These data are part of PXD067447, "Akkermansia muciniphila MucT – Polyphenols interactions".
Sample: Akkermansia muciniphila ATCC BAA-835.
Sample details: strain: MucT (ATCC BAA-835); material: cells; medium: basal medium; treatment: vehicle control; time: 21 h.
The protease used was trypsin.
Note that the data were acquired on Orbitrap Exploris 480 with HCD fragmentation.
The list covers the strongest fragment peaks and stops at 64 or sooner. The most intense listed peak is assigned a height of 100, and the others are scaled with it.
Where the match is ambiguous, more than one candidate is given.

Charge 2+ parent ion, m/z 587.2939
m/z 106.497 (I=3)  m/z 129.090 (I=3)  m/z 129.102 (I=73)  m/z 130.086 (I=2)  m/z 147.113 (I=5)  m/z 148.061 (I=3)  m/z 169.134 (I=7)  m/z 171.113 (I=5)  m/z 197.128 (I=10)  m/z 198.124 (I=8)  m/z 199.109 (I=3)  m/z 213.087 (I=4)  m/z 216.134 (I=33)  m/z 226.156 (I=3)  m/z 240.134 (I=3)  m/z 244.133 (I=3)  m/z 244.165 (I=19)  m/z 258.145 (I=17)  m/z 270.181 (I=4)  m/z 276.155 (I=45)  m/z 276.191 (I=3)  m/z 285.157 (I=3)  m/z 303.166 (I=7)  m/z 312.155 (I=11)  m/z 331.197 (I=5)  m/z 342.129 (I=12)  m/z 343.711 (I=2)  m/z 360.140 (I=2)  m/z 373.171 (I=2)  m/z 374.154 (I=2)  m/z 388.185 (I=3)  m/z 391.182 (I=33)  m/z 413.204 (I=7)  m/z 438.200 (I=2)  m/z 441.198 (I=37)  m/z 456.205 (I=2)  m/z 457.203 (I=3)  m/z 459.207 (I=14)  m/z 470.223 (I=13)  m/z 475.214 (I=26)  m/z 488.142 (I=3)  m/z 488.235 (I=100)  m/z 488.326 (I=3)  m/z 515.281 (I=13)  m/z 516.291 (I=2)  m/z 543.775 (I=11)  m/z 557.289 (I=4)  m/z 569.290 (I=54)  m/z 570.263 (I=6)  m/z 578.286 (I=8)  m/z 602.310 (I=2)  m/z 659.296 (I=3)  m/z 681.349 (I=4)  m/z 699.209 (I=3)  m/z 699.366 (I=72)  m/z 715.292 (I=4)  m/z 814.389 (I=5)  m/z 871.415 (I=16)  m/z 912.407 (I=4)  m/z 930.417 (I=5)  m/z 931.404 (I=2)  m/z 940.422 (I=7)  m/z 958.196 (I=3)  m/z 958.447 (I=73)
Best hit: SKSGDPSPSSPK (prob. 0.99)
Modified residues: none | Elemental formula: C48H80N14O20 | Precursor mass error: +5.0 ppm | Explained intensity: 48% | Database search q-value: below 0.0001 | From protein: RNA polymerase sigma factor SigA (sigA, B2UM02) | Protein positions: 2-13 | Taxon: Akkermansia muciniphila | Residues whose order the peaks leave open: P8-S9
Ions assigned: 129.102 y1-H2O+; 130.086 y1-NH3+; 147.113 y1+; 198.124 b2-H2O+; 199.109 b2-NH3+; 216.134 b2+; 226.156 y2-H2O+; 244.165 y2+; 285.157 b3-H2O+; 303.166 b3+; 331.197 y3+; 388.185 internal KSGD; 457.203 b5-H2O+; 475.214 b5+; 515.281 y5+; 543.775 y11++; 578.286 prec-H2O++; 602.310 y6+; 659.296 b7+; 681.349 y7-H2O+; 699.366 y7+; 814.389 y8+; 871.415 y9+; 912.407 b10-H2O+; 930.417 b10+; 958.447 y10+